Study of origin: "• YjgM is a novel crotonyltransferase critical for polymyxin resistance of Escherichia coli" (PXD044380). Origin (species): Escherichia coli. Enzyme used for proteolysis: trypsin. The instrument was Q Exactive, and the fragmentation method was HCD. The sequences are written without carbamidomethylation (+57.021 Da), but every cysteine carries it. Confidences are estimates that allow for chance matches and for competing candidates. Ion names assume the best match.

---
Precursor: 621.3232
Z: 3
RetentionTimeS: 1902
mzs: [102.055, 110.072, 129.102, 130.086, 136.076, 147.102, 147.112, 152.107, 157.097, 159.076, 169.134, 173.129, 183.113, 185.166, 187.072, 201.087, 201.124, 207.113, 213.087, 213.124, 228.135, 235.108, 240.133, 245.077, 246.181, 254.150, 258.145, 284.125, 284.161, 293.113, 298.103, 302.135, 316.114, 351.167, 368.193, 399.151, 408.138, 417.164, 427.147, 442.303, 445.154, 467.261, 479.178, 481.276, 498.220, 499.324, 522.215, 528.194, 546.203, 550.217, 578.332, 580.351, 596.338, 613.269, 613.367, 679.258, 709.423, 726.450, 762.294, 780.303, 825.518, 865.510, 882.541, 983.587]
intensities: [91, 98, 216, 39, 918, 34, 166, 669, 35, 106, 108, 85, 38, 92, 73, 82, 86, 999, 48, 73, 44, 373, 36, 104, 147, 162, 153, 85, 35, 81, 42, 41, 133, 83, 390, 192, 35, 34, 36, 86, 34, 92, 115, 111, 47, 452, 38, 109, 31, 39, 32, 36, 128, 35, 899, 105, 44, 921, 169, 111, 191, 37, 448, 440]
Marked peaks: y1 +K at 147.112 | y2 +V at 246.181 | y3 +K(+68.03) at 442.303 | y4 +G at 499.324 | y5 +N at 613.367 | y6 +I at 726.450 | y7 +V at 825.518 | y8 +G at 882.541 | y9 +T at 983.587 | b2 +AY at 235.108 | b4 +ED at 479.178 | b5 +A at 550.217 | b6 +E at 679.258 | b7 +T at 780.303 | y1-H2O at 129.102 | y1-NH3 at 130.086 | y5-NH3 at 596.338 | y6-NH3 at 709.423 | y8-NH3 at 865.510 | b7-H2O at 762.294 | a2 at 207.113 | internal GV at 157.097 | internal TG at 159.076 | internal TV-CO at 173.129 | internal TV-H2O at 183.113 | internal DA at 187.072 | internal AE at 201.087 | internal TV at 201.124 | internal IN at 228.135 | internal VTG-H2O at 240.133 | internal ED at 245.077 | internal GK(+68.03) at 254.150 | internal VTG at 258.145 | internal AET-H2O at 284.125 | internal YE at 293.113 | internal EDA-H2O at 298.103 | internal AET at 302.135 | internal EDA at 316.114 | internal NGK(+68.03) at 368.193 | internal YED at 408.138 | internal DAET at 417.164 | internal EDAE at 445.154 | internal NGK(+68.03)V at 467.261 | internal INGK(+68.03) at 481.276 | Imm-E at 102.055 | Imm-Y at 136.076
Top candidate: AYEDAETVTGVINGK(+68.03)VK, probability 0.99
Mods: crotonylation on K15; Precursor error: +0.5 ppm; Cleavages seen: 14 of 16; Protein match: Small ribosomal subunit protein bS1 (rpsA, P0AG69); Location: 101-117; Protein's organism: Escherichia coli